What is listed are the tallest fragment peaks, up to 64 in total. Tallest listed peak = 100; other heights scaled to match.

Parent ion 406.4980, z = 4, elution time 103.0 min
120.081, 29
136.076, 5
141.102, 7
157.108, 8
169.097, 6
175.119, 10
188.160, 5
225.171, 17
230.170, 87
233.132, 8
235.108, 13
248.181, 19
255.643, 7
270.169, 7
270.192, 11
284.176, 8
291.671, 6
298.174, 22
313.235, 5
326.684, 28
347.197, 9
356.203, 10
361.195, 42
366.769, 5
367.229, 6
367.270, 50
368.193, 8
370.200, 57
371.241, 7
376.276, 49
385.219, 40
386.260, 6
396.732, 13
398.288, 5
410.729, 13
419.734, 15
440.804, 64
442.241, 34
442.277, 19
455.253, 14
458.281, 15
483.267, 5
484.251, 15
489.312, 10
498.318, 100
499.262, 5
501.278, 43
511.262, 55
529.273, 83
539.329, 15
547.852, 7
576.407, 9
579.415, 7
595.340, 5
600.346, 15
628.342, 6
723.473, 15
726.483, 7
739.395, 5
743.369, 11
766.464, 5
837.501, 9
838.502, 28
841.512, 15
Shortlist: {"RLDGSVDFK(+229.16)K(+229.16)": 0.99}
Calculated monoisotopic mass: 1621.9557 Da | Precursor error: +4.4 ppm | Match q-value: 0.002 | Protein match: Fibrinogen gamma chain (FGG, P02679) | Location: 223-232 | Protein's organism: Homo sapiens | Neutral mass: 1621.963 Da | Order not shown by the fragments: R1-L2
Peak identities:
ion	m/z
y1	376.276
y2++	367.270
y3++	440.804
y4++	498.318
y5++	547.852
b2	270.192
b3	385.219
b4	442.241
b5	529.273
b6	628.342
b7	743.369
y4-H2O++	489.312
b3-NH3	368.193
b5-H2O	511.262
a5	501.278
a6	600.346
imm F	120.081
cleaved tag	230.170

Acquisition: Sample source (organism): Homo sapiens. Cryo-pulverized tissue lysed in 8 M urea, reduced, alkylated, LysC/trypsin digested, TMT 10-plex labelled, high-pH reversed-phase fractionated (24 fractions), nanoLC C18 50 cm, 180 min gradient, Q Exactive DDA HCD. Recorded for this sample: material: lung tissue; clinical group: never-smoker lung adenocarcinoma without EGFR or ALK alteration; extract: tryptic peptides, high-pH reversed-phase fraction, global proteome; fraction: 21. Protein digestion was performed with trypsin. Recorded with HCD fragmentation (instrument: Q Exactive).